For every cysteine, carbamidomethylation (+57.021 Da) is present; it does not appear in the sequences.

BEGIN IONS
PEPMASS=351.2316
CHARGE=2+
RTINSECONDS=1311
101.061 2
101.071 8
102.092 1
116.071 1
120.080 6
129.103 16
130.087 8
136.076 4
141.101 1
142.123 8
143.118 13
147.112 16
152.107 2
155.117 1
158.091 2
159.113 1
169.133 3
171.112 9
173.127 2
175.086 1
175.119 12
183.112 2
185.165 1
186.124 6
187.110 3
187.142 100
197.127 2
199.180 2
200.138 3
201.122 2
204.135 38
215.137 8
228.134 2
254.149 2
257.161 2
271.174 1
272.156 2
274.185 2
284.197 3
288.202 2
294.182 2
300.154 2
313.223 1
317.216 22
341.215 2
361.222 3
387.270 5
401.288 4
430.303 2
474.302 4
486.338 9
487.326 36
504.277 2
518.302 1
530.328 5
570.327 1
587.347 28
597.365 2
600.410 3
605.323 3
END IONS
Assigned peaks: 147.11 = y1, 204.14 = y2, 317.22 = y3, 430.30 = y4, 487.33 = y5, 600.41 = y6, 215.14 = b2, 272.16 = b3, 129.10 = y1-H2O, 130.09 = y1-NH3, 186.12 = y2-H2O, 187.11 = y2-NH3, 197.13 = b2-H2O, 254.15 = b3-H2O, 187.14 = a2, 143.12 = int(IG-CO), 171.11 = int(IG), 284.20 = int(IGI), 341.22 = int(GIIG)
Possible sequences:
1. TIGIIGK (firm, 99%)
Modifications: none
Molecular formula: C32H60N8O9
Cleavages seen: 6 of 6
Order not shown by the fragments: none

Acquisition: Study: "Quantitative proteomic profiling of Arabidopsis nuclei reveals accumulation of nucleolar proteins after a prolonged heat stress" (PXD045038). Sample source (organism): Arabidopsis thaliana. Sample conditions: strain: Col-0; material: seedling nuclei; time: 15-day-old seedlings; medium: MS medium with 1% sucrose; extract: nuclear protein extract. The proteins had been digested by trypsin. Acquisition was done on Q Exactive Plus.